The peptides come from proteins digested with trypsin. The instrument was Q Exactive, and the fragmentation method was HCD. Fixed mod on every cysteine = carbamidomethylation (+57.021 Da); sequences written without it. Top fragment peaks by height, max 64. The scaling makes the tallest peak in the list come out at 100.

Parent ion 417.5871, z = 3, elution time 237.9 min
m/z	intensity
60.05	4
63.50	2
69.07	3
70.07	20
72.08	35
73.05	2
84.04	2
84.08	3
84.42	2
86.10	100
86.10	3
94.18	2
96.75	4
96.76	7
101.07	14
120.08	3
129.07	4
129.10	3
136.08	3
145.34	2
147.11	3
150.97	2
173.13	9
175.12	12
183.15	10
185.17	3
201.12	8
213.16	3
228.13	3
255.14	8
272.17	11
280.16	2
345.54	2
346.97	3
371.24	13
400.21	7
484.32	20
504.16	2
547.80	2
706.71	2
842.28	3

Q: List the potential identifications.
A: GAVEPISIIVPR - 0.99

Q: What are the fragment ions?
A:
  60.05 S immonium
  70.07 P immonium
  72.08 V immonium
  84.04 E-H2O immonium
  86.10 L/I immonium
  101.07 a2
  129.07 b2
  173.13 int. IS-CO
  175.12 y1
  185.17 int. IV-CO
  201.12 int. IS
  213.16 int. IV
  228.13 b3
  255.14 y2-NH3
  272.17 y2
  371.24 y3
  484.32 y4

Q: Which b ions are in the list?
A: b2 and b3.